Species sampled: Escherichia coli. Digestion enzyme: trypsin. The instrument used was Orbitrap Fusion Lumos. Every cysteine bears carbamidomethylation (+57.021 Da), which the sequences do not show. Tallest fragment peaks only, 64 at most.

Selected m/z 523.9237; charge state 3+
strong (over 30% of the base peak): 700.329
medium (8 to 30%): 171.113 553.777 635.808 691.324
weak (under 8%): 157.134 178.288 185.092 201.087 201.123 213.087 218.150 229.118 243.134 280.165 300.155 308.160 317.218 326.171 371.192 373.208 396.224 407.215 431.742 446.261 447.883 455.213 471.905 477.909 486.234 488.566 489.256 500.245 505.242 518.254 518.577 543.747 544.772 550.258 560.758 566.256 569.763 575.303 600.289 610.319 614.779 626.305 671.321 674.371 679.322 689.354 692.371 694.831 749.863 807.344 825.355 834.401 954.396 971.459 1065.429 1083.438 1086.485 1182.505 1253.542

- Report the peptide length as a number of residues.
  Peptide length = 14 residues.

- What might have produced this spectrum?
  AVEALDHCVEEVAK
Confidence: 0.99

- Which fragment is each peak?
  218.150 is y2; 317.218 is y3; 446.261 is y4; 575.303 is y5; 674.371 is y6; 834.401 is y7; 971.459 is y8; 486.234 is y8++; 1086.485 is y9; 543.747 is y9++; 600.289 is y10++; 635.808 is y11++; 700.329 is y12++; 749.863 is y13++; 500.245 is y13+++; 171.113 is b2; 300.155 is b3; 371.192 is b4; 1253.542 is b11; 201.123 is y2-NH3; 691.324 is y12-H2O++; 201.087 is int(EA); 229.118 is int(VE)